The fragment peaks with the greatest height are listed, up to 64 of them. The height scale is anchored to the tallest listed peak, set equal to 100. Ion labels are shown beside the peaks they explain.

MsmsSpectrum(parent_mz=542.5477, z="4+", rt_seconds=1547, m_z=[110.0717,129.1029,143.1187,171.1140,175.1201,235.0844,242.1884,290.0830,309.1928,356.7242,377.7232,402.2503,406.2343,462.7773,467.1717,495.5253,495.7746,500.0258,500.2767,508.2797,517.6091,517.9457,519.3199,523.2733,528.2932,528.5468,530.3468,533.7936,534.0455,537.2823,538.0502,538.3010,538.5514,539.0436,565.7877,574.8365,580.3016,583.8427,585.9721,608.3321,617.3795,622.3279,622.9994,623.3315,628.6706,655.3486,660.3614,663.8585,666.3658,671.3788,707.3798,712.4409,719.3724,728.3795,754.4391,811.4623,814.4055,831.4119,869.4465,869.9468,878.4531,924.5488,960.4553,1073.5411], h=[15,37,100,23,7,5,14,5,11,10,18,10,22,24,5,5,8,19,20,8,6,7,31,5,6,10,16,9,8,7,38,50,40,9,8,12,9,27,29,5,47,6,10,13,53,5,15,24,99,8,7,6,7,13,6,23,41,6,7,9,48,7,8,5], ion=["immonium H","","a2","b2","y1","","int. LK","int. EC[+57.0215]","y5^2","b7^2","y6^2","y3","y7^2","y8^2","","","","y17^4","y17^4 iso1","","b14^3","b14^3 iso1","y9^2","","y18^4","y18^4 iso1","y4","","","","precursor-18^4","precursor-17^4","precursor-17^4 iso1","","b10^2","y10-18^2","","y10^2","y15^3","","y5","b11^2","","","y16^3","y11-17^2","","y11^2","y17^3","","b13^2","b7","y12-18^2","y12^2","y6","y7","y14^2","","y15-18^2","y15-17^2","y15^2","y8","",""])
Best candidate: GILKKGDEC[+57.0215]ELLGHSKNIR
Probability: 0.99
Chemical formula: C92H159N29O29S; Calculated mass: 2166.1579 Da; Precursor error: +1.7 ppm; Explained intensity: 84%; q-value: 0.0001; Organism: Homo sapiens; Residues whose order the peaks leave open: G6-D7, N17-I18

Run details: The biological source of the sample is Homo sapiens. Flag-Trap immunoprecipitation of JUNB-FLAG, on-bead reduction (DTT), alkylation (chloroacetamide), overnight Arg-C digestion, C18 desalting; nanoLC (Ultimate 3000, EASY-spray) coupled to Orbitrap Eclipse, label-free DDA. Experimental condition: strain: HAP1; material: cells; genotype: ADO knockout, transfected with JUNB-FLAG plasmid; health: chronic myelogenous leukemia derived cell line; treatment: non-targeting control siRNA; dose: 25 nM siRNA; medium: IMDM; extract: JUNB-FLAG immunoprecipitation (Flag-Trap), Arg-C digest. Run on Orbitrap Eclipse, fragmented with HCD.